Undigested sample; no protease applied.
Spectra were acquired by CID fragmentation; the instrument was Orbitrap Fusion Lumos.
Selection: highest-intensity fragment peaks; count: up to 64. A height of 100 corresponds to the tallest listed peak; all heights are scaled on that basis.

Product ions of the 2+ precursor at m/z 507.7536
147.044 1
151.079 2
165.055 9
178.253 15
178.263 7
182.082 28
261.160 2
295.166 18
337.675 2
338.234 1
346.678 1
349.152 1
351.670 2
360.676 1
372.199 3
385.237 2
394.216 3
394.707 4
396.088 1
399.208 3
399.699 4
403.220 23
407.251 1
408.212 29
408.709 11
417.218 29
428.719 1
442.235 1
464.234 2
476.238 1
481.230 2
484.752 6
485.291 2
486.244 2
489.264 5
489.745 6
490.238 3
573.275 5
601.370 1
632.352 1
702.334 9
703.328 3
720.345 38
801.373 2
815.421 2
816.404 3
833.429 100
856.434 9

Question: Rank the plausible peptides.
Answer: SAGRNSFLY - 99%

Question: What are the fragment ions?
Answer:
182.08 → y1
261.16 → internal FL
295.17 → y2
349.15 → internal NSF
351.67 → b7-H2O 2+
360.68 → b7 2+
372.20 → b4
399.21 → internal AGRN
408.21 → b8-H2O 2+
408.71 → b8-NH3 2+
417.22 → b8 2+
428.72 → y7 2+
442.24 → y3
464.23 → y8 2+
486.24 → b5
573.28 → b6
702.33 → b7-H2O
720.35 → b7
815.42 → b8-H2O
816.40 → b8-NH3
833.43 → b8
856.43 → y7

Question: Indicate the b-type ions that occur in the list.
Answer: b4, b5, b6, b7 and b8.

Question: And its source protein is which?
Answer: Actin filament-associated protein 1-like 1 (AFAP1L1, Q8TED9), residues 535 to 543.

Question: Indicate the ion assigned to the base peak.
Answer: m/z 833.429 is labelled b8, which refers to the first 8 residues (SAGRNSFL), charge 1+.

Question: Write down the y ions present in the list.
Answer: y1, y2, y3, y7 and y8.